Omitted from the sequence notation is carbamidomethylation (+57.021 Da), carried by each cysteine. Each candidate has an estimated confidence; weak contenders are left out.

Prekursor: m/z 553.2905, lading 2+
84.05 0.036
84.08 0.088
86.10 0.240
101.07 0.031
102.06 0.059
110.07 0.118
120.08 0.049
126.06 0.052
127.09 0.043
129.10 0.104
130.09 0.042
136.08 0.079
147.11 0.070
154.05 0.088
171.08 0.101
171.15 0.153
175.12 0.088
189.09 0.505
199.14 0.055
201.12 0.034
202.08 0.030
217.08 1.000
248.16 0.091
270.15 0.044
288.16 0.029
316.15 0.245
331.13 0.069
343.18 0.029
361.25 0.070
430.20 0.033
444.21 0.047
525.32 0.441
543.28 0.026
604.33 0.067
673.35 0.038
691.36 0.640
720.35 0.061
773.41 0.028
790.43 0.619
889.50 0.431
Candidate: SEVVSNELTK
Certainty: confident, 99%
Modified residues: none
Precursor mass error: +0.2 ppm
Explained intensity: 78%
Bond coverage: 7 of 9
Source protein: Protein translocase subunit SecA (secA, A0A6S5JML9)
Species: Enterobacter cloacae
Annotation:
- 84.05: Imm-E-H2O
- 84.08: Imm-K-NH3
- 86.10: Imm-L/I
- 102.06: Imm-E
- 129.10: y1-H2O
- 130.09: y1-NH3
- 147.11: y1
- 171.15: int. VV-CO
- 189.09: a2
- 199.14: int. VV
- 202.08: int. SN
- 217.08: b2
- 248.16: y2
- 288.16: a3
- 316.15: b3
- 331.13: int. SNE
- 361.25: y3
- 430.20: int. VSNE
- 444.21: int. SNEL
- 604.33: y5
- 673.35: y6-H2O
- 691.36: y6
- 790.43: y7
- 889.50: y8

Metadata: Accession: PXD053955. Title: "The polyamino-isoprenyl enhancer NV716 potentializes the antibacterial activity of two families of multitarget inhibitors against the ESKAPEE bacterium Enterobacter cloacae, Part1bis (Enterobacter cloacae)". Sample origin: Enterobacter cloacae. Sample details: strain: ATCC 23355; material: cell lysate; extract: streptavidin enrichment of click-labelled proteins. Proteins were digested with trypsin. Spectrometer: Q Exactive Plus. Charge deconvolution was applied to those fragments whose charge was readable.